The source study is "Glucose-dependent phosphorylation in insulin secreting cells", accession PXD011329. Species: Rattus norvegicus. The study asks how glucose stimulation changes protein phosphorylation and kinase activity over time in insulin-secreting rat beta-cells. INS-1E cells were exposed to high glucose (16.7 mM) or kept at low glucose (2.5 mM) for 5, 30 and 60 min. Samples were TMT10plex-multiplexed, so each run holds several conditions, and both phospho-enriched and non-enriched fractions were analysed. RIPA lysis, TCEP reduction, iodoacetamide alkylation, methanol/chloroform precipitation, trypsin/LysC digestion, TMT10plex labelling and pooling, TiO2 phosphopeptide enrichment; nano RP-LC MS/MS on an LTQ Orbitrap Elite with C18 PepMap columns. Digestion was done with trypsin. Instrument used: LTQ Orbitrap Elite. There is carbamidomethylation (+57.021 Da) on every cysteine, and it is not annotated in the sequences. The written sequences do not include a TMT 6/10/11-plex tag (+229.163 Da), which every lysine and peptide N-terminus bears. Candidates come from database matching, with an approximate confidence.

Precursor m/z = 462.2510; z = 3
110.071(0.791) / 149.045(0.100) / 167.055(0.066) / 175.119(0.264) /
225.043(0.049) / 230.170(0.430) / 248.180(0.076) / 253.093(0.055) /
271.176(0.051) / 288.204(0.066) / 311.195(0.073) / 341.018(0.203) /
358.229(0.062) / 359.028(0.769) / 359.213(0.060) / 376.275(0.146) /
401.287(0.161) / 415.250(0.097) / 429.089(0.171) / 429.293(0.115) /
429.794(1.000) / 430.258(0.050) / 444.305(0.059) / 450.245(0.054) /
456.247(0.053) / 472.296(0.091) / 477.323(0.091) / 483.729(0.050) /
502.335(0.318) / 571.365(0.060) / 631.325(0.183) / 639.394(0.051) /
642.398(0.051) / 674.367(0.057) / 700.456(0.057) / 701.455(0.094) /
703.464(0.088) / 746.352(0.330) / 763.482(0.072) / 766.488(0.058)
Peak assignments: H immonium (110.071); y1 (175.119); intact tag (230.170); y2-NH3 (271.176); y2 (288.204); y5-H2O++ (311.195); b2 (358.229); y3 (401.287); b3 (415.250); precursor-H2O+++ (456.247); b8-H2O++ (483.729); y4 (502.335); b5 (631.325); y5 (639.394); b6 (746.352)
Peptide matches:
- GAGTDDHTLIR [99%]
Molecular formula: C55[13C]4H98N17[15N]O20
Calculated mass: 1383.7309 Da
Mass error: +0.2 ppm
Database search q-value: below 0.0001
Protein match: Annexin A5 (Anxa5, P14668)
Order not fixed by the main ion series: G1-A2, T4-D5